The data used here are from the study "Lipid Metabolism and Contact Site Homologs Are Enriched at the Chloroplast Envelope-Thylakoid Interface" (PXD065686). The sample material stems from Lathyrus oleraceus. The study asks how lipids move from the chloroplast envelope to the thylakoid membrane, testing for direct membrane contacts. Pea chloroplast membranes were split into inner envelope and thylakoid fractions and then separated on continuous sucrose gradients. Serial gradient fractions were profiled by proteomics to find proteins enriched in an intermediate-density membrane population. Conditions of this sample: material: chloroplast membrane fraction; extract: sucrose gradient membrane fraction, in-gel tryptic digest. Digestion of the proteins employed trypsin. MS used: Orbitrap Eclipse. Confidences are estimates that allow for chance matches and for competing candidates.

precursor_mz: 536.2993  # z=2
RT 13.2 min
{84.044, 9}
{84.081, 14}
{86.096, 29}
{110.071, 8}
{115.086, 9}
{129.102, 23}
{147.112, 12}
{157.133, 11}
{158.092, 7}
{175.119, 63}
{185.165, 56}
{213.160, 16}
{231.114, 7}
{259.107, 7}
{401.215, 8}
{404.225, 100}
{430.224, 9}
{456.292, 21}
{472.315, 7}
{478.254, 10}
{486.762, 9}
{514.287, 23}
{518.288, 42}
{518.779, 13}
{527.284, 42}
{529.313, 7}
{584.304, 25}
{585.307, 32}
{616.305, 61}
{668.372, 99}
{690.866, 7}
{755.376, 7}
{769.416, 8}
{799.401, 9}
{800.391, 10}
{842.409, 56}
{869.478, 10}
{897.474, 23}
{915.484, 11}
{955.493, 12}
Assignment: VLSRPDTQR
How sure: firm, 99%
Modified residues: none
Molecular formula: C44H78N16O15
Calculated monoisotopic mass: 1070.5833 Da
Matched intensity: 65%
Bonds covered: 6 of 8
From protein: Prohibitin (KIW84_056413, A0A9D4X0K8)
Position in protein: 99-107
Organism: Pisum sativum
Stretches of unproven order: S3-R4, P5-D6
Assignments:
84.044 → immonium Q-NH3
86.096 → immonium L/I
158.092 → y1-NH3
175.119 → y1
185.165 → a2
213.160 → b2
404.225 → y3
430.224 → y7++
456.292 → b4
478.254 → y8-NH3++
486.762 → y8++
616.305 → y5
668.372 → b6
755.376 → y6-NH3
769.416 → b7
842.409 → y7-NH3
869.478 → a8
897.474 → b8
955.493 → y8-NH3